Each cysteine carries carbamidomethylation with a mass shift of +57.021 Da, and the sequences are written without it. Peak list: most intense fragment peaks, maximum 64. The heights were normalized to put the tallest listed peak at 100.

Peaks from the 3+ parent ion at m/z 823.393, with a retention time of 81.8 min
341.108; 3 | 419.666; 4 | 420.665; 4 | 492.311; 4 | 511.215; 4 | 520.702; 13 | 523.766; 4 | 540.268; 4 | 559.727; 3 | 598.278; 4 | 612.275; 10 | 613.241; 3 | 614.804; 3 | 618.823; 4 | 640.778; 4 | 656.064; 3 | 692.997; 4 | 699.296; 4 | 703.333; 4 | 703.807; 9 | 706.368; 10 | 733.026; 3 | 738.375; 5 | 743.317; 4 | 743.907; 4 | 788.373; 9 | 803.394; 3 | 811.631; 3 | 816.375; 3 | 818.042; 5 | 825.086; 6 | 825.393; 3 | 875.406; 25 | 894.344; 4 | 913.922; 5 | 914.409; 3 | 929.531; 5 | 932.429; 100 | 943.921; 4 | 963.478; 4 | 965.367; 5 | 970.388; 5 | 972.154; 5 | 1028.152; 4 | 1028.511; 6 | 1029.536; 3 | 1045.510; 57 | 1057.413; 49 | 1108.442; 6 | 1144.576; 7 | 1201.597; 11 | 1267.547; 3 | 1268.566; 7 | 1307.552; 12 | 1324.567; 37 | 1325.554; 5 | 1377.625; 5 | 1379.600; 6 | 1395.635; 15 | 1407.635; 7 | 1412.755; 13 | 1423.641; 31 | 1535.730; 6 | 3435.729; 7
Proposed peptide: YRYEEDNSPLGVIGSFTYTEK - high, 99%
Modified residues: none | Explained intensity: 67% | Cleavages seen: 9 of 20 | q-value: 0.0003 | Protein match: Outer membrane protein X (ompX, P0A919) | Location: 51-71 | Protein's organism: Escherichia coli | Order not fixed by the main ion series: Y1-E4, E5-N7, P9-L10, F16-K21
Matched peaks: 788.37 -> y6; 875.41 -> y7; 932.43 -> y8; 1045.51 -> y9; 1144.58 -> y10; 1201.60 -> y11; 706.37 -> y13^2; 612.28 -> b4; 970.39 -> b7; 1057.41 -> b8; 1267.55 -> b10; 1324.57 -> b11; 1423.64 -> b12; 914.41 -> y8-H2O; 419.67 -> b6-H2O^2; 520.70 -> b8-NH3^2; 1307.55 -> b11-NH3; 703.81 -> b12-NH3^2; 1395.64 -> a12

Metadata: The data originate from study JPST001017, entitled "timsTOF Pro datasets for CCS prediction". The sample was obtained from Escherichia coli. Conditions of this sample: run type: fraction series; extract: tryptic digest, SCX StageTip fractionation; fraction: SCX fraction 1. The digestion used trypsin. MS instrument: timsTOF Pro.